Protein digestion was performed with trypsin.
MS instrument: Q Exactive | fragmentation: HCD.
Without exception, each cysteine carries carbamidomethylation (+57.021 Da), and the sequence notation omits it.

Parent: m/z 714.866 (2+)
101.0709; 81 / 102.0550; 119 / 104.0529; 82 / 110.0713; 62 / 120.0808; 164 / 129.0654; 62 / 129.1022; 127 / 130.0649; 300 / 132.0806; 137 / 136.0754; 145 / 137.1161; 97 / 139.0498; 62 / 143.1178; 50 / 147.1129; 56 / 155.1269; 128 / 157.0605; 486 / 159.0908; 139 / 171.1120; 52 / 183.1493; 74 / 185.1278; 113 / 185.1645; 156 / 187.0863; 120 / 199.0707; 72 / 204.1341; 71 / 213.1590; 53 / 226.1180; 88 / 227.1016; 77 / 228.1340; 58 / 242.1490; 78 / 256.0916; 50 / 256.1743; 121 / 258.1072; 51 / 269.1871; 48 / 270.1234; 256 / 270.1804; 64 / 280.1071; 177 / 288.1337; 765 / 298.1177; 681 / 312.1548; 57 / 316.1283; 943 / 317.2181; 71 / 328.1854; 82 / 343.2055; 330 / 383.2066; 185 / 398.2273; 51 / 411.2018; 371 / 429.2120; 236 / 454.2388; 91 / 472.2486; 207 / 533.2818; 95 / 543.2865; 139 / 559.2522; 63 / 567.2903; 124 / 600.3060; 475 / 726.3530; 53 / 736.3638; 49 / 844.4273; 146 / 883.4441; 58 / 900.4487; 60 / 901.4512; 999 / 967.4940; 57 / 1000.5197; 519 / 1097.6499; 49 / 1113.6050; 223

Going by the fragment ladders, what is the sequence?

The precursor's neutral mass is 1427.717 Da, given m/z 714.866 and charge 2+.

y series (read from the C-terminus; start 19.018, water plus a proton):
y1 155.1269: +136.1091 = K(+8.01)
y2 256.1743: +101.0474 = T
y3 343.2055: +87.0312 = S
y4 472.2486: +129.0431 = E
y5 543.2865: +71.0379 = A
y6 600.3060: +57.0195 = G
y8 844.4273: +244.1213 = a gap consistent with F + P, or L/I + M
y9 901.4512: +57.0239 = G
y10 1000.5197: +99.0685 = V
y11 1113.6050: +113.0853 = L/I
From: last y ion; to: whole peptide (MH+); difference: 315.12 = a gap consistent with E + W

From the N-terminus, the b series, with one proton (1.007) as its origin:
b2 316.1283: +315.1210 = a gap consistent with E + W
b3 429.2120: +113.0837 = L/I

From these steps alone: [315.1210]LVG[244.1213]GAESTK[+8.0142]. Leu and Ile weigh the same, so both are written L.

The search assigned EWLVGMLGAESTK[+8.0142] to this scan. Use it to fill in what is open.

- EW: calculated 315.122, observed 315.1210
- ML: calculated 244.125, observed 244.1213
Its calculated mass is 1427.721 Da, and the precursor gives 1427.717.

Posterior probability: 0.99
Assignments: {"y1 +K[+8.0142]": 155.1269, "y2 +T": 256.1743, "y3 +S": 343.2055, "y4 +E": 472.2486, "y5 +A": 543.2865, "y6 +G": 600.3060, "y8 +ML": 844.4273, "y9 +G": 901.4512, "y10 +V": 1000.5197, "y11 +L": 1113.6050, "b2 +EW": 316.1283, "b3 +L": 429.2120, "y1-H2O": 137.1161, "y4-H2O": 454.2388, "y9-H2O": 883.4441, "b2-H2O": 298.1177, "b3-H2O": 411.2018, "b5-H2O": 567.2903, "a1": 102.0550, "a2": 288.1337, "internal GA-CO": 101.0709, "internal GA": 129.0654, "internal LG-CO": 143.1178, "internal LG": 171.1120, "internal LV-CO": 185.1645, "internal LV": 213.1590, "internal LGA": 242.1490, "internal GAE": 258.1072, "internal LVG": 270.1804, "M immonium": 104.0529, "W immonium": 159.0908}